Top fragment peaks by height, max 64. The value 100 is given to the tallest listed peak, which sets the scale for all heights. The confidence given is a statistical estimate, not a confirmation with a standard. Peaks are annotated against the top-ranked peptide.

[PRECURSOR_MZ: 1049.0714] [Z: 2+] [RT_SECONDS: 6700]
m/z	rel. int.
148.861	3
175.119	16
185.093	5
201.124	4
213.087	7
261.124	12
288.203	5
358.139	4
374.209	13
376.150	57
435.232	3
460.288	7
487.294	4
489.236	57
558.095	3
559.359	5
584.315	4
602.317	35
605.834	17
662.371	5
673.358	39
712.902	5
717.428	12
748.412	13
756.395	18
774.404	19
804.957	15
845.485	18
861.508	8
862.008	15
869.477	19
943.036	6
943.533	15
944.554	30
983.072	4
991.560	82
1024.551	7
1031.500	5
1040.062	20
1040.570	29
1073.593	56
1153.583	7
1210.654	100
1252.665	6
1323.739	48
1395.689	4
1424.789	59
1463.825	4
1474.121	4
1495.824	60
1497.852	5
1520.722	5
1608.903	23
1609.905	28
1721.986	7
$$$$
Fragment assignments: y1 175.119, y2 288.203, y4 460.288, y5 559.359, y7 717.428, y8 845.485, y9 944.554, y10 1073.593, y11 1210.654, y11^2 605.834, y12 1323.739, y12^2 662.371, y13 1424.789, y13^2 712.902, y14 1495.824, y14^2 748.412, y15 1608.903, y15^2 804.957, y16 1721.986, y16^2 861.508, y17^2 943.036, y18^2 991.560, b2 213.087, b3 376.150, b4 489.236, b5 602.317, b6 673.358, b7 774.404, b9 1024.551, b10 1153.583, b11 1252.665, b3-H2O 358.139, b5-H2O 584.315, b7-H2O 756.395, b8-H2O 869.477, a2 185.093, parent-H2O^2 1040.062, parent-NH3^2 1040.570, int(VT) 201.124, int(PY) 261.124, int(PYL) 374.209, int(PYLL) 487.294, y16^2 13C 862.008, y15 13C 1609.905
Assignment: DPYLLATLHEVQSAVTALR
Assignment confidence: 99%
Could also be: n/a
Molecular formula: C94H153N25O29
Theoretical neutral mass: 2096.1266 Da
Precursor mass error: +0.8 ppm
Share of listed intensity explained: 95%
Bond coverage: 16 of 18
Protein's organism: Paracoccus denitrificans
Observed mass: 2096.128 Da
Order not shown by the fragments: S13-A14, T16-A17

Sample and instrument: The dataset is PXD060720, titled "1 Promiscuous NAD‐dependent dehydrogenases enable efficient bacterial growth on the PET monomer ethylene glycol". The analysed material came from Paracoccus denitrificans SD1. Experimental condition: material: cells. The protease used was trypsin. Which instrument and fragmentation? Orbitrap Exploris 480 and HCD.